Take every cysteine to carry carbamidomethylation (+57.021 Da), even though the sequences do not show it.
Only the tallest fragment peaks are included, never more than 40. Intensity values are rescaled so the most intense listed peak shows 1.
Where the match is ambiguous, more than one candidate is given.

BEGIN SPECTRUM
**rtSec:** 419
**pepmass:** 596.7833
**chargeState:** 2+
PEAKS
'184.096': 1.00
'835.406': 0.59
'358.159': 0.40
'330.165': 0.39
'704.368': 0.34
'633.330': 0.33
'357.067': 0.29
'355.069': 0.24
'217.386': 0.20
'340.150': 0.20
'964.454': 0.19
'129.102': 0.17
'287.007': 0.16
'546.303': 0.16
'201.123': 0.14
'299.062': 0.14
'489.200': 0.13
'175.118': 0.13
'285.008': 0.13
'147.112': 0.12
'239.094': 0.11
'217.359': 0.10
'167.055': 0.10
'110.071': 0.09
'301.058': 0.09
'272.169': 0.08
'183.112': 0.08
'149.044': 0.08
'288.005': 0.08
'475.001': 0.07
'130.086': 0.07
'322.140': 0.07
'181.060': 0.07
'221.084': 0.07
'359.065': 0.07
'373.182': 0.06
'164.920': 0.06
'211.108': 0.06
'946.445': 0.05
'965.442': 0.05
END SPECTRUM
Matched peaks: 835.406 (y8); 358.159 (b2); 330.165 (a2); 704.368 (y7); 633.330 (y6); 340.150 (b2-H2O); 964.454 (y9); 546.303 (y5); 201.123 (a1); 489.200 (b3); 175.118 (y1); 373.182 (y3-NH3); 946.445 (y9-H2O)
Likeliest peptide: K[Succinyl]EMASGVNTR
Certainty: confident
Chemical formula: C47H81N15O19S
Theoretical neutral mass: 1191.5554 Da
Explained intensity: 45%
Cleavages seen: 6 of 9
Order taken from the database: G6-T9

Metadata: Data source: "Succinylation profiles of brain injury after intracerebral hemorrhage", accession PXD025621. In terms of species, the sample is from Mus musculus. The sample: strain: C57BL/6; material: brain tissue; treatment: sham (saline injection); time: 3 days after surgery; extract: succinyllysine-enriched peptides. Enzyme: trypsin. Instrument used: Q Exactive HF. Fragmentation used: HCD.